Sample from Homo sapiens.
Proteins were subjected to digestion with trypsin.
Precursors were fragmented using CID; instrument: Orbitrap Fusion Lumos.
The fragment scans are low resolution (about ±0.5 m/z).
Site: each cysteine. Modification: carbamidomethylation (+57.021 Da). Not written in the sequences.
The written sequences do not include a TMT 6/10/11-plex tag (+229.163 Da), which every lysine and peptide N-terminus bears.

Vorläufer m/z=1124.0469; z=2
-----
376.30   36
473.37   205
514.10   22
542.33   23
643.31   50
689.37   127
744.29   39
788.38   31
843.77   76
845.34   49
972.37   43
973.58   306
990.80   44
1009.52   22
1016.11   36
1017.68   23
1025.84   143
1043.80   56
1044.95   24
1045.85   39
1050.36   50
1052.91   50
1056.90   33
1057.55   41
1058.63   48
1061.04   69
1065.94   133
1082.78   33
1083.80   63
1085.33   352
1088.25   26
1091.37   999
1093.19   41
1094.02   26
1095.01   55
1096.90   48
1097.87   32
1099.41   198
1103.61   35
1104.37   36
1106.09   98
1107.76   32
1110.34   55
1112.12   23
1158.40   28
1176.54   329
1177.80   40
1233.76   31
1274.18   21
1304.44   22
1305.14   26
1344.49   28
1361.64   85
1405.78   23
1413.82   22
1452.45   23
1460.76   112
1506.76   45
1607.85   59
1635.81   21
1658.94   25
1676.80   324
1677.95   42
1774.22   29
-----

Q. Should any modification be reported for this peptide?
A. Yes; phosphorylation on S14.

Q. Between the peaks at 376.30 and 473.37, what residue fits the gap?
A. A gap of 97.07 fits proline (P), residue mass 97.05.

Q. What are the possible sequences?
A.
1. GNIETTSEDGQVFS(ph)PK, 0.99

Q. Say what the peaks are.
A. 376.30 y1; 473.37 y2; 542.33 y3-H3PO4; 643.31 b4; 689.37 y4-H3PO4; 744.29 b5; 788.38 y5-H3PO4; 845.34 b6; 973.58 y7-H3PO4; 1158.40 b9-H2O; 1176.54 b9; 1233.76 b10; 1344.49 b11-NH3; 1361.64 b11; 1405.78 y11-H3PO4; 1460.76 b12; 1506.76 y12-H3PO4; 1607.85 b13; 1635.81 y13-H3PO4; 1676.80 b14-H3PO4; 1677.95 b14-H3PO4 M+1

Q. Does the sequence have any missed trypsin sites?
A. It has none.

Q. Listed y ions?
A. y1 and y2.